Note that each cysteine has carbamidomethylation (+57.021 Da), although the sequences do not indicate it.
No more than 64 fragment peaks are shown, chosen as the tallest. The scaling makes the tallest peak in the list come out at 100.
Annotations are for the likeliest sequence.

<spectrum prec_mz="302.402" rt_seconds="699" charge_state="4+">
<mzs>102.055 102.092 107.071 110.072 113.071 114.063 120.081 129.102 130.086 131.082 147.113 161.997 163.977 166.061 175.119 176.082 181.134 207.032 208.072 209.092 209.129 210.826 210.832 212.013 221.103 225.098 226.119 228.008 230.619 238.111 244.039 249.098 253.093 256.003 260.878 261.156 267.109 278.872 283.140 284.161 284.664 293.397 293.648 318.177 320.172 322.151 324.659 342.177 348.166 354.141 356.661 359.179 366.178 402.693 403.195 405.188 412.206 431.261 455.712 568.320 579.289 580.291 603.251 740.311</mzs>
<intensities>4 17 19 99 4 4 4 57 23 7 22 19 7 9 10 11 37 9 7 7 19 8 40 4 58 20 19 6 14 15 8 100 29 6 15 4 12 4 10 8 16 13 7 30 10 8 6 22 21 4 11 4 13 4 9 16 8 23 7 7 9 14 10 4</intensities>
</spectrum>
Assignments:
ion	m/z
y1	147.113
y2	261.156
y2^2+	131.082
y3	318.177
y4	431.261
y5	568.320
y5^2+	284.664
y6^2+	342.177
b2	267.109
b3	366.178
y1-H2O	129.102
y1-NH3	130.086
y8-H2O^2+	412.206
b2-H2O	249.098
b3-H2O	348.166
b4-H2O	405.188
a1	102.055
int. DH-CO	225.098
int. DH	253.093
int. TDH	354.141
immonium H	110.072
Peptide: EHVGTDHLGNK
Posterior probability: 99%
PTMs: none
Molecular formula: C50H79N17O18
Explained intensity: 51%
Protein's organism: Mus musculus
Measured neutral mass: 1205.579 Da
Residues whose order the peaks leave open: E1-H2, G4-T5

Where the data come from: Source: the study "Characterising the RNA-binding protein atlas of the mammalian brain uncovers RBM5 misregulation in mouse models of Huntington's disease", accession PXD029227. The biological source of the sample is Mus musculus. The sample: material: brain hemisphere dissociated cells; genotype: wild type (R6/2 littermate); treatment: not cross-linked; extract: oligo(dT) pull-down of RNA-bound peptides; method: Q Exactive HF, C18 nanoLC, DDA. Protease used: trypsin. Precursor fragmentation: HCD.